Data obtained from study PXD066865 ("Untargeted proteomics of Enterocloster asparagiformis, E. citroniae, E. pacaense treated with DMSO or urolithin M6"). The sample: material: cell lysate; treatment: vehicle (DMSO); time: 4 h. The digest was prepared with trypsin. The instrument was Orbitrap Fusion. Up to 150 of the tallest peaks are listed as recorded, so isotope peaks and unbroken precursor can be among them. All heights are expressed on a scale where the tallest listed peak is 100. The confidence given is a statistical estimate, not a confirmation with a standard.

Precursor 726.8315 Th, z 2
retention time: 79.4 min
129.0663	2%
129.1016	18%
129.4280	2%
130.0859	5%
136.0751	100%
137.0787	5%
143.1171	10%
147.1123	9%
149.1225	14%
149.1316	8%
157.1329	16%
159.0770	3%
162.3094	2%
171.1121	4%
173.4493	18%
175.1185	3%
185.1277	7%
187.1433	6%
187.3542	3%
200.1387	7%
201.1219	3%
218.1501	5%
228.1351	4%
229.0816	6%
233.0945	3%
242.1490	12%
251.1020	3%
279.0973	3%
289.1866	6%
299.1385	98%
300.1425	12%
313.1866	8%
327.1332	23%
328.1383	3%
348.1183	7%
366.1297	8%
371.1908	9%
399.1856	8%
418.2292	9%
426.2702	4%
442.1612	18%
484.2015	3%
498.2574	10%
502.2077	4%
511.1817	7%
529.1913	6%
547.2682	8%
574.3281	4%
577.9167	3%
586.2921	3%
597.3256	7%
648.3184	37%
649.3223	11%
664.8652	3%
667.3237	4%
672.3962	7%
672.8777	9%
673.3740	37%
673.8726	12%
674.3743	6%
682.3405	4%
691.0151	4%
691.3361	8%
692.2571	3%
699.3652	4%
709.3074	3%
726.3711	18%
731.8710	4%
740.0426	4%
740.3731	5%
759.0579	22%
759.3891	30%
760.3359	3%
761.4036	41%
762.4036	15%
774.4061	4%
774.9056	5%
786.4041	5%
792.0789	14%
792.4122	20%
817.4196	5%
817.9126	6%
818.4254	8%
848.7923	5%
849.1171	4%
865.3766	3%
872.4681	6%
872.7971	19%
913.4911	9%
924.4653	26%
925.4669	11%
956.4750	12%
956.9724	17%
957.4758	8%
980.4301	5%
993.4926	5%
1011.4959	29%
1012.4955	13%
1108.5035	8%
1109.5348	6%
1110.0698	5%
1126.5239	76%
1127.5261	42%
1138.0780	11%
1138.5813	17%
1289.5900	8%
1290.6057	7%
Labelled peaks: 147.1123 [y1], 218.1501 [y2], 289.1866 [y3], 418.2292 [y4], 547.2682 [y5], 648.3184 [y6], 761.4036 [y7], 924.4653 [y8], 1011.4959 [y9], 1126.5239 [y10], 1289.5900 [y11], 327.1332 [b2], 442.1612 [b3], 529.1913 [b4], 692.2571 [b5], 129.1016 [y1-H2O], 130.0859 [y1-NH3], 200.1387 [y2-H2O], 201.1219 [y2-NH3], 993.4926 [y9-H2O], 1108.5035 [y10-H2O], 511.1817 [b4-H2O], 299.1385 [a2], 251.1020 [int. SY], 279.0973 [int. YD], 348.1183 [int. YDS-H2O], 366.1297 [int. YDS], 136.0751 [imm Y], 137.0787 [imm Y isotope], 300.1425 [a2 isotope], 328.1383 [b2 isotope], 649.3223 [y6 isotope], 762.4036 [y7 isotope], 925.4669 [y8 isotope], 1012.4955 [y9 isotope], 1127.5261 [y10 isotope]
Best hit: YYDSYITEEAAK - very high
Modifications: none | Formula: C66H93N13O24 | Explained intensity: 55% | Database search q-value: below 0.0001 | From protein: DUF1700 domain-containing protein (ABID13_003166, A0A3E2VJQ0) | Protein's organism: Enterocloster citroniae | Neutral mass: 1451.648 Da | Residues whose order the peaks leave open: none